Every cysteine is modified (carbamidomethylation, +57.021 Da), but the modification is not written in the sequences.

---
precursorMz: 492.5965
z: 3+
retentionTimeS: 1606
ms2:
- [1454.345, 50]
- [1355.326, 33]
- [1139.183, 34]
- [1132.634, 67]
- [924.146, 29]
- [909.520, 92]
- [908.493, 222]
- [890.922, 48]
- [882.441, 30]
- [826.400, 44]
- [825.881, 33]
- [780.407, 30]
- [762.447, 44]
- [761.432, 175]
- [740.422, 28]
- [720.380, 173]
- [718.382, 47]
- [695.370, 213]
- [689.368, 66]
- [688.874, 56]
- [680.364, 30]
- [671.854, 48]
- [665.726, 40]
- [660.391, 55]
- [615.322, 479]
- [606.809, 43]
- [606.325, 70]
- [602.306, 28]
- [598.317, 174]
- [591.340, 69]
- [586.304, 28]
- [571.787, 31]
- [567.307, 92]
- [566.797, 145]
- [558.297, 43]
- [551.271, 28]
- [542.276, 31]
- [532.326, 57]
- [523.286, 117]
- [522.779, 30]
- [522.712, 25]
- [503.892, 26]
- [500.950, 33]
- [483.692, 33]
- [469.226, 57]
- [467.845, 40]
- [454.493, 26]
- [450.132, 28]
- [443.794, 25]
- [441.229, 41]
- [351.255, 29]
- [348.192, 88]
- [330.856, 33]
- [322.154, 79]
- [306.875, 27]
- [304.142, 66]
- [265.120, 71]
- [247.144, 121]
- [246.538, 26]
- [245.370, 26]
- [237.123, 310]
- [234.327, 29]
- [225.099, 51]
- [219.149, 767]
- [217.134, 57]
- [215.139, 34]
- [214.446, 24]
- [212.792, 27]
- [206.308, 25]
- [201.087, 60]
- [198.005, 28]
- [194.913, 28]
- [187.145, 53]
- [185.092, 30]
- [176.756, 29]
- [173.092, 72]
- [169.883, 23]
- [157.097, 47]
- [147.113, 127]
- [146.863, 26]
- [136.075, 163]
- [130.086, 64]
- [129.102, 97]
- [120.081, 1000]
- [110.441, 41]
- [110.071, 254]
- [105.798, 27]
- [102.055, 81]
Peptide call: VFPSHFTQQRTK [99%]
PTMs: none
Theoretical neutral mass: 1474.7681 Da
Organism: Homo sapiens
Neutral mass: 1474.768 Da
Order taken from the database: V1-F2, Q9-T11
Assignments:
m/z 120.08: imm(F)
m/z 219.15: a2
m/z 615.32: y10²⁺
m/z 110.07: imm(H)
m/z 908.49: y7
m/z 761.43: y6
m/z 566.80: y9²⁺
m/z 147.11: y1
m/z 247.14: b2
m/z 523.29: y8²⁺
m/z 129.10: y1-H2O
m/z 322.15: internal PSH
m/z 606.33: y10-H2O²⁺
m/z 304.14: internal PSH-H2O
m/z 130.09: y1-NH3
m/z 532.33: y4
m/z 660.39: y5
m/z 225.10: internal SH
m/z 157.10: internal PS-CO
m/z 606.81: y10-NH3²⁺
m/z 185.09: internal PS

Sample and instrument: This sample is of Homo sapiens origin. Cleaved with trypsin. Fragmentation method: HCD.